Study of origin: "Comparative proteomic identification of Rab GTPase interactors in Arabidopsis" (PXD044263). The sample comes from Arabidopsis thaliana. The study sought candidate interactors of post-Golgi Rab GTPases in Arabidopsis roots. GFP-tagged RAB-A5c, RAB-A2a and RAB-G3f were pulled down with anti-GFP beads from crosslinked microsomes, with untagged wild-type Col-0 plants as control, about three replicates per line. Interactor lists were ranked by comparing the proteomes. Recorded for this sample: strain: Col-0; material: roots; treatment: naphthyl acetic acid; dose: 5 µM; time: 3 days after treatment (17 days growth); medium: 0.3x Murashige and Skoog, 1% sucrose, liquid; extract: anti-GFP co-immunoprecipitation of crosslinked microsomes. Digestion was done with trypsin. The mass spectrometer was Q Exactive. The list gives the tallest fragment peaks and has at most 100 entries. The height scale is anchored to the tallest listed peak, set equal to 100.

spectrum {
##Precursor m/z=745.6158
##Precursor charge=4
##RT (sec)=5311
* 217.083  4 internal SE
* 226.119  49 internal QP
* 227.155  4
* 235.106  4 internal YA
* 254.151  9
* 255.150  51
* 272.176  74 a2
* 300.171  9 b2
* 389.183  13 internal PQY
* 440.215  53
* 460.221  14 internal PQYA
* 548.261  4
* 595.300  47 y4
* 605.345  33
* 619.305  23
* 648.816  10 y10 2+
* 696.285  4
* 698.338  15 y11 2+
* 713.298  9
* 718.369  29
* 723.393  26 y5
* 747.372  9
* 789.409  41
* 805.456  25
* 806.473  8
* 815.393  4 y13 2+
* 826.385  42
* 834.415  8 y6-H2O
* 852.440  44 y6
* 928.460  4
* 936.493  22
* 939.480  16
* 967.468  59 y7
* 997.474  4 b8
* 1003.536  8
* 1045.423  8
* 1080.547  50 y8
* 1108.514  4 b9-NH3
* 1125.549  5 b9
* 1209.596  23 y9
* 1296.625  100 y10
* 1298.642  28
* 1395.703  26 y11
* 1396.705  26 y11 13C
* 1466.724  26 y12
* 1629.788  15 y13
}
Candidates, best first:
1. WLIENHGFQPQYAVSELDEKSFWR - confident, 99%
Theoretical neutral mass: 2978.4351 Da
Precursor error: -0.4 ppm
Explained intensity: 61%
Taxon: Arabidopsis thaliana
Precursor neutral mass: 2978.434 Da
Likely co-fragmented peptide: C[+57.0215]HPLGMFDSIATLAVAQNMR, charge 3, m/z 744.70; its peaks: 548.261 (y4), 718.369 (y6), 789.409 (y7), 1003.536 (y9), 1045.423 (b9)